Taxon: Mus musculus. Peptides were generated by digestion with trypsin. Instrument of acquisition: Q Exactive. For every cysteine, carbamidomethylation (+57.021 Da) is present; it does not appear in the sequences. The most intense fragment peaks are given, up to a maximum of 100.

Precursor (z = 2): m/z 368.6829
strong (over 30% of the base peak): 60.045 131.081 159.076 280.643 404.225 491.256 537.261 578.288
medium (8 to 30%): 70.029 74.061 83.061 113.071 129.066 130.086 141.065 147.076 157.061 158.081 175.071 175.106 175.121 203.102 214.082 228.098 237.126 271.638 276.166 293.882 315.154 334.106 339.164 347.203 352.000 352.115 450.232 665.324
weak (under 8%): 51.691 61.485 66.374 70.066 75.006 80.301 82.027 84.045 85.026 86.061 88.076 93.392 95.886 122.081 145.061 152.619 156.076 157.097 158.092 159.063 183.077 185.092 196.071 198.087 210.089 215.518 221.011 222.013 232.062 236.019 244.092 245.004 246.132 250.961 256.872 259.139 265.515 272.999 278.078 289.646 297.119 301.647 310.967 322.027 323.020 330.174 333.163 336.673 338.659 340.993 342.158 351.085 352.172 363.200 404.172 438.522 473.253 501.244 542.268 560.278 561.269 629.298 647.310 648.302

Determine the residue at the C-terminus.
Arginine, written R.

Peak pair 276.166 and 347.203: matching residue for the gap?
A gap of 71.037 fits alanine (A), residue mass 71.037.

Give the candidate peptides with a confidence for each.
ASSSGATR
Conf.: almost certain

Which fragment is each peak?
y6 at 578.288; b2 at 159.076; a2 at 131.081; y4 at 404.225; y5 at 491.256; y6-H2O++ at 280.643; Imm-S at 60.045; internal SS-CO at 147.076; internal SS at 175.071; y3 at 347.203; y7 at 665.324; b3-H2O at 228.098; y1 at 175.121; Imm-T at 74.061; internal SS-H2O at 157.061; b2-H2O at 141.065; internal GA at 129.066; y5-H2O++ at 237.126; y2 at 276.166; y2-NH3 at 259.139; y5++ at 246.132; y6-H2O at 560.278; y7-H2O at 647.310; y1-NH3 at 158.092; y6++ at 289.646; y7++ at 333.163; internal SG at 145.061; y3-NH3 at 330.174

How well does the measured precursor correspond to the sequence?
The computed m/z is 368.6828; the error is therefore +0.2 ppm.